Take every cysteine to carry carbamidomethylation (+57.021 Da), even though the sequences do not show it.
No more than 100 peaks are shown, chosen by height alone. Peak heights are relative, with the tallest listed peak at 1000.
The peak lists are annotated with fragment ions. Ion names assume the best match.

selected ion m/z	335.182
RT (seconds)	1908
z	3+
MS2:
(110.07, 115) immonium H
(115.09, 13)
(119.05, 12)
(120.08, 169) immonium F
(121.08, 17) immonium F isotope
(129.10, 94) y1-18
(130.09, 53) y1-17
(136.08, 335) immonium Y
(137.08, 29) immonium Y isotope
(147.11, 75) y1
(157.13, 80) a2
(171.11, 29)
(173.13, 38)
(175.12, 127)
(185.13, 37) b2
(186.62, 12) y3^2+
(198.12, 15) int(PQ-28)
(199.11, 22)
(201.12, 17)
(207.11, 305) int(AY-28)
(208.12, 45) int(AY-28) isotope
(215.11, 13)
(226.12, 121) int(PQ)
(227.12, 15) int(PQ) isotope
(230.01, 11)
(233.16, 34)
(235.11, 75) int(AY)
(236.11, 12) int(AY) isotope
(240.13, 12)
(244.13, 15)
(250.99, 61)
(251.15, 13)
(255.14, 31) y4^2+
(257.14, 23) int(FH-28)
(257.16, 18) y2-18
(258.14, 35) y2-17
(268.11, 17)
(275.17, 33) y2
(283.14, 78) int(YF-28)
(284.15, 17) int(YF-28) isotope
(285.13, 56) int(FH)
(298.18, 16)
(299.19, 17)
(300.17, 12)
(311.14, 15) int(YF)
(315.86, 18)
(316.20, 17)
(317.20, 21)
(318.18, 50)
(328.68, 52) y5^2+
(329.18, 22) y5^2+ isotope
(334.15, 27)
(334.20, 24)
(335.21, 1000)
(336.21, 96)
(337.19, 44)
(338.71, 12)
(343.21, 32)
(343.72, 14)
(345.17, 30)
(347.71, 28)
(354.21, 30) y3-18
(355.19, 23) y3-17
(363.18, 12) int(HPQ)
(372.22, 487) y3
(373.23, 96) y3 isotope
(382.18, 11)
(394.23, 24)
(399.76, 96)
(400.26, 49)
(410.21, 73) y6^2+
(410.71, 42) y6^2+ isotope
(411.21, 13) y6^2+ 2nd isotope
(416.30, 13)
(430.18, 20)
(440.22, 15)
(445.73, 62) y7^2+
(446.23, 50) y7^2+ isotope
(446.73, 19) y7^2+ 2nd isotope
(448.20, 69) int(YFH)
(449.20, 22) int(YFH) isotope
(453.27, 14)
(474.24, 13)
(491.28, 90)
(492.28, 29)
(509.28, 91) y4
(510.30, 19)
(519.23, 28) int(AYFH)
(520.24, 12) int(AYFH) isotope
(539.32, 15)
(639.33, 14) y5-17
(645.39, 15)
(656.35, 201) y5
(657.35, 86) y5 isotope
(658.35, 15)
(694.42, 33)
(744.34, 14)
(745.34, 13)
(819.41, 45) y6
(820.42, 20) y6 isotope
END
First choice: IAYFHPQK (confident, 99%)
Monoisotopic mass: 1002.5287 Da
Protein's organism: Homo sapiens
Order not shown by the fragments: none

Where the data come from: Organism: Homo sapiens. Method used for fragmentation: HCD.